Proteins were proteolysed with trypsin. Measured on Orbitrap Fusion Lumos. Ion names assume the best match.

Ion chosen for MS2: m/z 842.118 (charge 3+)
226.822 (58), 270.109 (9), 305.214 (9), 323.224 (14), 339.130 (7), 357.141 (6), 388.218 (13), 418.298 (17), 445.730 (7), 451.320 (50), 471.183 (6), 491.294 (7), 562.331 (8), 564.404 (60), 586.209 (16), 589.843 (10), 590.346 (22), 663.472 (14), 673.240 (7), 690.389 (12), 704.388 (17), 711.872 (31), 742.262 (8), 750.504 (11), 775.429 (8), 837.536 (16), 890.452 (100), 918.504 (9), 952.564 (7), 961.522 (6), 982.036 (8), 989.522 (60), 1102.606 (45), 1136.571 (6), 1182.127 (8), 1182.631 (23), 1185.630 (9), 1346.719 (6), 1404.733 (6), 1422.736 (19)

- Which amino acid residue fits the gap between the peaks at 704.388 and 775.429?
  Observed difference: 71.041. Matching residue: alanine (A). Residue mass: 71.037.

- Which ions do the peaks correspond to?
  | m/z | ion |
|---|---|
| 451.320 | y1+ |
| 564.404 | y2+ |
| 663.472 | y3+ |
| 750.504 | y4+ |
| 837.536 | y5+ |
| 952.564 | y6+ |
| 1422.736 | y11+ |
| 711.872 | y11++ |
| 418.298 | b1+ |
| 590.346 | b3+ |
| 704.388 | b4+ |
| 775.429 | b5+ |
| 890.452 | b6+ |
| 989.522 | b7+ |
| 1102.606 | b8+ |
| 1404.733 | y11-H2O+ |
| 1182.631 | b9-NH3+ |
| 961.522 | a7+ |
| 270.109 | int. PGD |
| 357.141 | int. PGDS |
| 471.183 | int. PGDSN |
| 586.209 | int. PGDSND |
| 305.214 | tag ion |

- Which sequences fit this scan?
  - [+304.2071]-LGDNADVIPGDSNDSSVLK[+304.2071] - 99%